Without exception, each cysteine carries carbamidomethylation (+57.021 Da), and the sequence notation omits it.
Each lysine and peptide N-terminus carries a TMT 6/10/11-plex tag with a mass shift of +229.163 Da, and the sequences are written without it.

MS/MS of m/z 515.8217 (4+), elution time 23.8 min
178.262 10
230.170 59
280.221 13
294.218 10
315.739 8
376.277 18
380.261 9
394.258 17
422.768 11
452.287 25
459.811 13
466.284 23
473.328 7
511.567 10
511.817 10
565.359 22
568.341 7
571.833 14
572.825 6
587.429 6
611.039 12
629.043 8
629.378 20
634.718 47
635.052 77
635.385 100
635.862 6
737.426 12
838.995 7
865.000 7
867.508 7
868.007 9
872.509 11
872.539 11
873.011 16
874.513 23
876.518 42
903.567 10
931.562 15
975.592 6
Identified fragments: 230.170 = whole tag | 294.218 = b1++ | 376.277 = y1 | 394.258 = b3++ | 422.768 = b4++ | 459.811 = y4++ | 466.284 = b5++ | 511.567 = precursor-NH3++++ | 511.817 = precursor-NH3++++ 13C | 565.359 = y6++ | 571.833 = b7++ | 587.429 = b1 | 635.862 = b8++ | 737.426 = y10++ | 903.567 = a5 | 931.562 = b5
Proposed sequence: KAEGSPNQGKK (prob. 0.99)
Molecular formula: C79[13C]16H162N20[15N]4O25
Monoisotopic mass: 2059.2561 Da
Share of listed intensity explained: 34%

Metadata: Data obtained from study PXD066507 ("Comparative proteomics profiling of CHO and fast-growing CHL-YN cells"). The sample is from Cricetulus griseus. Conditions of this sample: tmt channels: CHO-K1-IgG cells, CHL-YN-IgG cells, lung tissue (triplicates); fraction: 12. Proteolysis was carried out with trypsin. The fragmentation method was HCD, and the measurements were made on Orbitrap Fusion Lumos.